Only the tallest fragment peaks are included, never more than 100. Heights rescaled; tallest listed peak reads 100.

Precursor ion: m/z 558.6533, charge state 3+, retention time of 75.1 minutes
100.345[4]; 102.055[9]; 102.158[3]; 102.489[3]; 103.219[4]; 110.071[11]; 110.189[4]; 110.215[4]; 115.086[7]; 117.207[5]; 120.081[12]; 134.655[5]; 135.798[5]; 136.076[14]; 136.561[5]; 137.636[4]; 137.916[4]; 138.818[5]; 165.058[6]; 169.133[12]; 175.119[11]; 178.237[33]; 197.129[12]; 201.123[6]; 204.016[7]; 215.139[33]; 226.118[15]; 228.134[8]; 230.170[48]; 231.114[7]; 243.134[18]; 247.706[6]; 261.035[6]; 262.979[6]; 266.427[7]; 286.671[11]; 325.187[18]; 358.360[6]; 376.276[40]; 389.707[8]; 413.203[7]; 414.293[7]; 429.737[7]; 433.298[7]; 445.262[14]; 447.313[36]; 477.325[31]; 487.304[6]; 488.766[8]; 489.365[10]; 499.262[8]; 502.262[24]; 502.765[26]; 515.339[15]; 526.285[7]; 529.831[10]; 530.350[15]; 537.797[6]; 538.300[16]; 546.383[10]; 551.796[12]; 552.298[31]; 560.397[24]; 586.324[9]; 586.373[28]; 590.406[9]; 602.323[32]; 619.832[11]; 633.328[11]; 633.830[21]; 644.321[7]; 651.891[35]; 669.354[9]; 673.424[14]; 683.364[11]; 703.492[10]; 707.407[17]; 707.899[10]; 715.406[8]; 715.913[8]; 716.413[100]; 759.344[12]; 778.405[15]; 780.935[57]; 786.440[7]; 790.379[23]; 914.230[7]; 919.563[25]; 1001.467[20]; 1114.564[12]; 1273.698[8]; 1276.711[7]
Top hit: LEEMLNRDILAK[TMT6plex] 0.99
Molecular formula: C70[13C]4H129N18[15N]O22S
Monoisotopic mass: 1672.9385 Da
Mass error: -0.2 ppm
Bond coverage: 9 of 11
Protein's organism: Felis catus
Measured neutral mass: 1672.938 Da
Fragment annotation: 716.413 y10(2+), 780.935 y11(2+), 230.170 whole tag, 376.276 y1, 447.313 y2, 651.891 y9(2+), 215.139 a2, 586.373 y8(2+), 560.397 y3, 1001.467 b8, 243.134 b2, 707.407 y10-H2O(2+), 1114.564 b9, 529.831 y7(2+), 707.899 y10-NH3(2+), 102.055 immonium E, 499.262 int(LNRD)

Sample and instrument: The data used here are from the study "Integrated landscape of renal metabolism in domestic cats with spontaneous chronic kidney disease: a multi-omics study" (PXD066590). Sample organism: Felis catus. The sample: material: kidney medulla. Digestion was done with trypsin. MS used: Orbitrap Fusion Lumos.